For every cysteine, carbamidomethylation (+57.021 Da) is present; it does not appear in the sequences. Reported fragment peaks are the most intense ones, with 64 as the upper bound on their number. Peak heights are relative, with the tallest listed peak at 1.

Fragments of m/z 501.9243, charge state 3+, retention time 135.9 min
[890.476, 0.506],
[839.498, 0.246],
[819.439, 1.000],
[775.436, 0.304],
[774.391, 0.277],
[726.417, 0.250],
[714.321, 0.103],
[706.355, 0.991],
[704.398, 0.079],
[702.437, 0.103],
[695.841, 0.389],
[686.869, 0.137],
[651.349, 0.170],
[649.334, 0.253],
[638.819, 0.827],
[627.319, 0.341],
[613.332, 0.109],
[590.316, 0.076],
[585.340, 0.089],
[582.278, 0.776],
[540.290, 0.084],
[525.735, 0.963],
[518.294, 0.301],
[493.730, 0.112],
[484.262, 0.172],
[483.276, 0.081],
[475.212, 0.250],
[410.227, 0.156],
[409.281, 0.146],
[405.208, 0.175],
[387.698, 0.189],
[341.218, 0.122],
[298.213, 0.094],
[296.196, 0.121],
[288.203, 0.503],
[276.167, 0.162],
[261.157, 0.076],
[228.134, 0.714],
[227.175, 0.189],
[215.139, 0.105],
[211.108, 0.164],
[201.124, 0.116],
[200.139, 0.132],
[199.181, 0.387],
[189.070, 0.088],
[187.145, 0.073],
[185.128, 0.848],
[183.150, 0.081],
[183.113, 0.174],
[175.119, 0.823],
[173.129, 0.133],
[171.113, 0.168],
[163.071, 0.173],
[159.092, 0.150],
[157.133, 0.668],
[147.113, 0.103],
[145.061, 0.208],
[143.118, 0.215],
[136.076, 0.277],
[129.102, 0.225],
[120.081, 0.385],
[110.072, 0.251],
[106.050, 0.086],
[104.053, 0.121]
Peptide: LNLLTGMEADRDR
Chance of being right: 99%
Not ruled out: none found
Modified residues: none
Theoretical neutral mass: 1502.7511 Da
Mass error: -0.0 ppm
Backbone bonds with an ion: 6 of 12
Observed mass: 1502.751 Da
Residues whose order the peaks leave open: G6-D12
What each peak is: y1 = 175.119, y8^2+ = 475.212, y9^2+ = 525.735, y10^2+ = 582.278, y11^2+ = 638.819, y12^2+ = 695.841, b2 = 228.134, b3 = 341.218, b2-17 = 211.108, a2 = 200.139, imm M = 104.053

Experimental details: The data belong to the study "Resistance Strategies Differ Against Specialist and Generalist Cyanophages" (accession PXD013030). Sample conditions: organism: Synechococcus; treatment: cyanophage infection. The enzyme used for digestion was trypsin. MS instrument: Q Exactive | fragmentation: HCD.